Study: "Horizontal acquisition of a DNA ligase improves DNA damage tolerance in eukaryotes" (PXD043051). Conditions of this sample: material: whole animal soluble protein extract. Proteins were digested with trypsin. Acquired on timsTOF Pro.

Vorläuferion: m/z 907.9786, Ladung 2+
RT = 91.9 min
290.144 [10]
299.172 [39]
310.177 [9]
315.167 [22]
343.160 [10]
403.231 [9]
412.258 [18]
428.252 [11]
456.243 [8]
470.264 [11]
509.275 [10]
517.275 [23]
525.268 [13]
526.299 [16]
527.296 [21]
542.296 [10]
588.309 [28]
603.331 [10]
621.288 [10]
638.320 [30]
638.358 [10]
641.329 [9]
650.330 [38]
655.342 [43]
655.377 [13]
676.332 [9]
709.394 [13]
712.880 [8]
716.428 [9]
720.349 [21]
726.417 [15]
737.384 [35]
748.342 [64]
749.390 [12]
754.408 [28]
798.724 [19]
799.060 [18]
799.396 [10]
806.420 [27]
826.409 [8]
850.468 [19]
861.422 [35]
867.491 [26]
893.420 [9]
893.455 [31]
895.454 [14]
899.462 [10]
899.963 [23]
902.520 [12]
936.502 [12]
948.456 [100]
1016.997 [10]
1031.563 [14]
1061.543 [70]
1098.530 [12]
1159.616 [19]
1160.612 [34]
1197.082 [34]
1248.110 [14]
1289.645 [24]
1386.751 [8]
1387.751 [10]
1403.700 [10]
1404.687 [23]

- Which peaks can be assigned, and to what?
  y2 +DR (290.14), y3 +I (403.23), y4 +N (517.28), y5 +A (588.31), y6 +C[Carbamidomethyl] (748.34), y7 +L (861.42), y8 +S (948.46), y9 +L (1061.54), y10 +V (1160.61), y11 +E (1289.65), y12 +N (1403.70), b3 +ANL (299.17), b4 +L (412.26), b5 +N (526.30), b6 +E (655.34), b7 +V (754.41), b8 +L (867.49), y14-H2O++ (806.42), b5-NH3 (509.28), b6-NH3 (638.32), b7-NH3 (737.38), b8-NH3 (850.47), a7 (726.42), prec-NH3++ (899.46), internal NEV (343.16), internal LNEV (456.24), internal LLNE (470.26)

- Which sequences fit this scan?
  ANLLNEVLSLC[Carbamidomethyl]ANIDR, 0.99

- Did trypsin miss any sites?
  Zero.